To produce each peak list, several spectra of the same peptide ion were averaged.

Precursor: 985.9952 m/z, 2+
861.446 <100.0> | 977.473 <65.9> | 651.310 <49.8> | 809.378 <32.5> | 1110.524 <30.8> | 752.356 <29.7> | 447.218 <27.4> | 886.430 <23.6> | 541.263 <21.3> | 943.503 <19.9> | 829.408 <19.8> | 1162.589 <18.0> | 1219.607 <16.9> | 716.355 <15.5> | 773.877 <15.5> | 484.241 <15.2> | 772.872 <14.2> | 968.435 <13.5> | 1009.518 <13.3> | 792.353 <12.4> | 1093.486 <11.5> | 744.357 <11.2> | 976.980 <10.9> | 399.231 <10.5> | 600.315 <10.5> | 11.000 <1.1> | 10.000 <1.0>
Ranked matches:
1. AQGGLGGPNGPGFPLGFGQSR	0.99
Modified residues: none; Monoisotopic mass: 1969.9759 Da; Explained intensity: 84%; Bond coverage: 10 of 20; Residues the ladder does not order: A1-Q2, P8-N9, P11-F13, P14-L15, G16-F17, G18-R21
Peak labels:
447.218,y4
484.241,b6
541.263,b7
651.310,y6
744.357,y15++
752.356,b9
772.872,y16++
792.353,b10-NH3
809.378,b10
829.408,y17++
861.446,y8
886.430,y19++
976.980,parent-H2O++
977.473,parent-NH3++
1093.486,b13-NH3
1110.524,b13
1162.589,y11
1219.607,y12

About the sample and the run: The sample analysed here came from Zea mays. Fragmentation method: CID.